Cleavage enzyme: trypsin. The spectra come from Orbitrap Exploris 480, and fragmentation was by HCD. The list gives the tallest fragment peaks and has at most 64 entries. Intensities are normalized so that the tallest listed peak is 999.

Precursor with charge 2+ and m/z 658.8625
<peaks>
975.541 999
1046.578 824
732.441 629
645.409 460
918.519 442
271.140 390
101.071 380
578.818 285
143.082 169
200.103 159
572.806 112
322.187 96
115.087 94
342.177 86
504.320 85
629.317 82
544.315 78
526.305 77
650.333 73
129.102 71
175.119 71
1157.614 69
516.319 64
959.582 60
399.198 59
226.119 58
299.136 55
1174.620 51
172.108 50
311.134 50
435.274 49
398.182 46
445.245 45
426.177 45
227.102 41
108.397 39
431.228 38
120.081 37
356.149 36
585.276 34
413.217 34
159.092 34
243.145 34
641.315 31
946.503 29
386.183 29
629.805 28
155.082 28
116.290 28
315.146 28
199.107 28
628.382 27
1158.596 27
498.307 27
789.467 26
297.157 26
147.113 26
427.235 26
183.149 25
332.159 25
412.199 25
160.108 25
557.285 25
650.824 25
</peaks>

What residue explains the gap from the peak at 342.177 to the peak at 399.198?
The spacing of 57.021 matches glycine (G), whose residue mass is 57.021.

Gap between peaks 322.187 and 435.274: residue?
A difference of 113.087 is observed; it matches leucine or isoleucine (L/I), residue mass 113.084.

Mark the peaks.
175.119 -> y1, 322.187 -> y2, 435.274 -> y3, 645.409 -> y5, 732.441 -> y6, 918.519 -> y7, 975.541 -> y8, 1046.578 -> y9, 143.082 -> b2, 271.140 -> b3, 342.177 -> b4, 399.198 -> b5, 585.276 -> b6, 628.382 -> y5-NH3, 1157.614 -> y10-NH3, 578.818 -> y10-H2O^2+, 115.087 -> a2, 243.145 -> a3, 557.285 -> a6, 172.108 -> internal AQ-CO, 200.103 -> internal AQ, 315.146 -> internal AGW, 101.071 -> imm(Q), 120.081 -> imm(F), 159.092 -> imm(W)

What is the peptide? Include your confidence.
{"AAQAGWSPLLFR": "secure, 99%"}

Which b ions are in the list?
b2, b3, b4, b5 and b6.

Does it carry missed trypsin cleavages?
It has none.